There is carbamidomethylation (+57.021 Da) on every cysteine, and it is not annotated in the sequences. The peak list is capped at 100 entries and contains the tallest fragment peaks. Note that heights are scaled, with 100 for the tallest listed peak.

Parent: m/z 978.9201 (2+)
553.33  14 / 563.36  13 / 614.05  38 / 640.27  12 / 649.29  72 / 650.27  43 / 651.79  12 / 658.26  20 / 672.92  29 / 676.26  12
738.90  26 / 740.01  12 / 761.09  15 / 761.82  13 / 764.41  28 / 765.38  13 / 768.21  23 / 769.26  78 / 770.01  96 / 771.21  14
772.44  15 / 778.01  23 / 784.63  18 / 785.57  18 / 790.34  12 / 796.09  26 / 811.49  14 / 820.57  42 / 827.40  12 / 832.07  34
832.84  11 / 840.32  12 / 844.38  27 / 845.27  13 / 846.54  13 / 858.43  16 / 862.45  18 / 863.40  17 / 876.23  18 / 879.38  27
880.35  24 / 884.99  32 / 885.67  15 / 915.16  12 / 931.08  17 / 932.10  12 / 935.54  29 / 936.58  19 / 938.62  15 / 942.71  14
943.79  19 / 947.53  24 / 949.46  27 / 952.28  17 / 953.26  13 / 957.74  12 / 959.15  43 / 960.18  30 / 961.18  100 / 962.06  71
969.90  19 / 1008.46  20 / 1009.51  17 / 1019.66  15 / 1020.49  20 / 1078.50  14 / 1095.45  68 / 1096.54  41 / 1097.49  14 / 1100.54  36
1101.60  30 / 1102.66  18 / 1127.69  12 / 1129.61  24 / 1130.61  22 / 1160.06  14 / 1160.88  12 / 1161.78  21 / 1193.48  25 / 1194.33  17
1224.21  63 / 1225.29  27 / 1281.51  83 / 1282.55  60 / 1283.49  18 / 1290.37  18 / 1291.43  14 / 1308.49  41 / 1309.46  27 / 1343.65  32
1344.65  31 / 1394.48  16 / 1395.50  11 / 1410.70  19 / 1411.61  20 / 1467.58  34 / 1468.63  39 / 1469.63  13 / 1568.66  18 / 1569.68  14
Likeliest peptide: STEATGEGESEDDPTYLR (99%)
Formula: C79H121N21O37
Bond coverage: 12 of 17
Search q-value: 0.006
Protein: S5 DRBM domain-containing protein (CHLRE_09g407100v5, A0A2K3DFB5)
Residues: 64-81
Taxon: Chlamydomonas reinhardtii
What each peak is: 649.29 = y5 | 658.26 = b7-H2O | 676.26 = b7 | 764.41 = y6 | 765.38 = y6 M+1 | 820.57 = y15++ | 844.38 = b9-H2O | 845.27 = b9-H2O M+1 | 862.45 = b9 or y7-NH3 | 879.38 = y7 | 884.99 = y16++ | 935.54 = y17++ | 969.90 = parent-H2O++ | 1008.46 = y8 | 1095.45 = y9 | 1096.54 = y9 M+1 | 1193.48 = b12 | 1194.33 = b12 M+1 | 1281.51 = y11 | 1282.55 = y11 M+1 | 1308.49 = b13 | 1309.46 = b13 M+1 | 1410.70 = y12 | 1411.61 = y12 M+1 | 1467.58 = y13 | 1568.66 = y14 | 1569.68 = y14 M+1

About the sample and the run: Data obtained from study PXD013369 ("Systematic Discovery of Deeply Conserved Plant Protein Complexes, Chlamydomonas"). The sample comes from Chlamydomonas reinhardtii. Sample details: run type: fraction series; strain: UTEX 2337 (cell wall-less); material: whole cells; extract: nuclear extract (CelLytic PN kit); method: size exclusion fractionation (BioSep-SEC-s4000), Orbitrap Fusion; fraction: 14. The protease here was trypsin. Fragment m/z values are accurate only to about 0.5.